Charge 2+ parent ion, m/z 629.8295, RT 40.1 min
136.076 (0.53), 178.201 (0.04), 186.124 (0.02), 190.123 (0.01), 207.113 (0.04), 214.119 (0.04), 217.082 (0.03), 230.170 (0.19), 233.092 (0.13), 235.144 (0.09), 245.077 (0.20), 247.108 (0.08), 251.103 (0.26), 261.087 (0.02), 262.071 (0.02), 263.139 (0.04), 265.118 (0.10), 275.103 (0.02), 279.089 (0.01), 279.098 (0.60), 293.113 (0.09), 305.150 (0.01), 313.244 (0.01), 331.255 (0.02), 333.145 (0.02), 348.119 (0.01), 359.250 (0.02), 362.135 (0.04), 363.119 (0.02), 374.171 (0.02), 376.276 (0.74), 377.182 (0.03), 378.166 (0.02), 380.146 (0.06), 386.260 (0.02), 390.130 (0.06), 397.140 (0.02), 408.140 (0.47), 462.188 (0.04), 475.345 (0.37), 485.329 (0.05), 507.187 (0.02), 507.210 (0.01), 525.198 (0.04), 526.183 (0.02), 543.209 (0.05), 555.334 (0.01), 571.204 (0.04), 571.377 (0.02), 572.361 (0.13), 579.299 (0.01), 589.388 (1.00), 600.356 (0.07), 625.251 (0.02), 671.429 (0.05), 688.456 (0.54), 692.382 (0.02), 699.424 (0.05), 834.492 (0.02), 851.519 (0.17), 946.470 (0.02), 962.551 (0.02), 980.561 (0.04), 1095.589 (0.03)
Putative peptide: YDEYVNVK(tmt) (very strong, 99%)
Modified residues: a TMT 6/10/11-plex tag on K8
Formula: C55[13C]4H88N11[15N]O18
Monoisotopic mass: 1257.6444 Da
Matched intensity: 87%
Backbone bonds with an ion: 7 of 7
Protein: Programmed cell death 6-interacting protein (Pdcd6ip, Q9WU78)
Protein's organism: Mus musculus
Order not shown by the fragments: none
Assignments: Y immonium (136.076) | internal-VN-CO (186.124) | internal-VN (214.119) | internal-DE-CO (217.082) | cleaved tag (230.170) | internal-YV-CO (235.144) | internal-DE (245.077) | a2 (251.103) | b2-H2O (261.087) | internal-YV (263.139) | internal-EY-CO (265.118) | internal-EY-H2O (275.103) | b2 (279.098) | internal-EY (293.113) | y1-NH3 (359.250) | y1 (376.276) | internal-YVN (377.182) | a3 (380.146) | b3-H2O (390.130) | b3 (408.140) | y2 (475.345) | internal-DEYV (507.210) | a4 (543.209) | b4 (571.204) | y3-H2O (571.377) | y3-NH3 (572.361) | y3 (589.388) | y4-NH3 (671.429) | y4 (688.456) | y5-NH3 (834.492) | y5 (851.519) | y6-H2O (962.551) | y6 (980.561) | y7 (1095.589)

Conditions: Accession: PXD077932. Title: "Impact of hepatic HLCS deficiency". The specimen is from Mus musculus. Liver lysed in 8 M urea/TEAB, digested with LysC and trypsin, TMT 10-plex labelled, basic pH reverse-phase fractionation into 24 fractions, each run 2 h on Easy nLC 1200 with Orbitrap Fusion Lumos, HCD MS2. Conditions of this sample: run type: fraction series; material: liver; genotype: Hlcs floxed; time: 24 h fasted; tmt mix: eGFP-injected control and iCre-injected Hlcs liver knockout; fraction: 11. Cleaved with trypsin. Instrument: Orbitrap Fusion Lumos; fragmentation: HCD.